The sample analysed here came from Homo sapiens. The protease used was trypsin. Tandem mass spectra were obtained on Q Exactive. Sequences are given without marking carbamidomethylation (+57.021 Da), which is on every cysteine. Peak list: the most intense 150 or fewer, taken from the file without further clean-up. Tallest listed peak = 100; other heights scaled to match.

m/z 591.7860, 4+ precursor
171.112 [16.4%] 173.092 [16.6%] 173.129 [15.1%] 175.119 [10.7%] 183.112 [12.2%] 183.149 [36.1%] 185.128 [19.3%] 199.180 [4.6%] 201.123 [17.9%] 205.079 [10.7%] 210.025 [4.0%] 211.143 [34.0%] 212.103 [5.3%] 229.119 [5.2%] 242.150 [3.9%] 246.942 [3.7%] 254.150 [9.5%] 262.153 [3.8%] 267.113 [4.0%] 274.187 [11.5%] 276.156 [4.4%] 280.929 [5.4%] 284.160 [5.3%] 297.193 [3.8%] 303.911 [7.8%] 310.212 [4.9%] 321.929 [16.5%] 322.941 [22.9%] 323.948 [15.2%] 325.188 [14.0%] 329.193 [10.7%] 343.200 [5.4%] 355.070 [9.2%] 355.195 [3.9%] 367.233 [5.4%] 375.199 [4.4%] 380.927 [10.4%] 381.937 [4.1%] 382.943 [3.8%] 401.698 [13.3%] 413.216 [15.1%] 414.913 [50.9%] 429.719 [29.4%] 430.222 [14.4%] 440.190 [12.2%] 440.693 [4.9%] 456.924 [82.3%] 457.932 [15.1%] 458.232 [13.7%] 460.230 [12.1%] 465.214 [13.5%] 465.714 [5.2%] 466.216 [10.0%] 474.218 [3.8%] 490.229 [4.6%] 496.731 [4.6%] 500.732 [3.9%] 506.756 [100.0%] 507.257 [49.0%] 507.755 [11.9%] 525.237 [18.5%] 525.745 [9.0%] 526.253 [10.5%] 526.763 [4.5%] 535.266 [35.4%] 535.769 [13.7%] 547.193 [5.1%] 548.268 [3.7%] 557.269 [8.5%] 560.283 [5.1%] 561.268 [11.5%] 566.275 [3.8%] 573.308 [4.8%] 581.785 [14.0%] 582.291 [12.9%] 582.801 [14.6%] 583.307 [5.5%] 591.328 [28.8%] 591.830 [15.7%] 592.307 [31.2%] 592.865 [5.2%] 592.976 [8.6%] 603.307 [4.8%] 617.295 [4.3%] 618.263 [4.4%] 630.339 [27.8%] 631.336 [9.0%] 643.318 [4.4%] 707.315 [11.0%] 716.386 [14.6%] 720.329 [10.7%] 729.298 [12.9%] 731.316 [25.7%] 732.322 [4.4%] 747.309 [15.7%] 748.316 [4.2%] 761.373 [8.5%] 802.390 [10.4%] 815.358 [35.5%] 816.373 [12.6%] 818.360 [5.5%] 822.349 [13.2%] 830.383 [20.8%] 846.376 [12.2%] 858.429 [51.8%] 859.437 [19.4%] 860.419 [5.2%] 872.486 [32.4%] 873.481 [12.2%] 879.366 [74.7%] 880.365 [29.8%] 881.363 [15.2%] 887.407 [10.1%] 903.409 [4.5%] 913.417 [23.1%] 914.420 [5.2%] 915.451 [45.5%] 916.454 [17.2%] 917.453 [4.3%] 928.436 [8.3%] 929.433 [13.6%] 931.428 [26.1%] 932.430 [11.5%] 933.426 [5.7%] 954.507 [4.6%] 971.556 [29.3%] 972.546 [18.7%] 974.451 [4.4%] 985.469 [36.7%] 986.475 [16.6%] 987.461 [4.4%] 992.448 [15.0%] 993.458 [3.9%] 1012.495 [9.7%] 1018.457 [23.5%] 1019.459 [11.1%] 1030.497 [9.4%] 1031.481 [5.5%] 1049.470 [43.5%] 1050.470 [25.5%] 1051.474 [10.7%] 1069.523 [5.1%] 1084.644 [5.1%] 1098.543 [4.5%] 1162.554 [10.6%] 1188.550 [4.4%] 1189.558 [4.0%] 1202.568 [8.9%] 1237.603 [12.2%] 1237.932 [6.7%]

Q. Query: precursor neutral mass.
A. A neutral mass of 2363.115 Da follows from (m/z − 1.00728) × 4.

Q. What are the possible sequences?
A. {"ALCDRDVTVTAIGIGDM(ox)FHEK": "99%"}

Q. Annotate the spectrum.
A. y2+ 276.156, y3+ 413.216, y4+ 560.283, y5+ 707.315, y6+ 822.349, y7+ 879.366, y7++ 440.190, y8+ 992.448, y8++ 496.731, y9+ 1049.470, y9++ 525.237, y10+ 1162.554, y10++ 581.785, y11++ 617.295, b2+ 185.128, b6+ 731.316, b7+ 830.383, b8+ 931.428, b9+ 1030.497, b10++ 566.275, b11+ 1202.568, y5-CH4SO+ 643.318, y8-H2O+ 974.451, y9-CH4SO+ 985.469, y9-H2O+ 1031.481, b8-H2O+ 913.417, b9-H2O+ 1012.495, b9-H2O++ 506.756, b10-H2O++ 557.269, a7+ 802.390, int AIG 242.150, int TAIG 343.200, int CDRD 547.193, y7++ iso1 440.693, b9-H2O++ iso1 507.257, b9-H2O++ iso2 507.755, y10++ iso1 582.291, b6+ iso1 732.322, y7+ iso1 880.365, y7+ iso2 881.363, b8-H2O+ iso1 914.420, b8+ iso1 932.430, b8+ iso2 933.426, y9-CH4SO+ iso1 986.475, y8+ iso1 993.458, y9+ iso1 1050.470, y9+ iso2 1051.474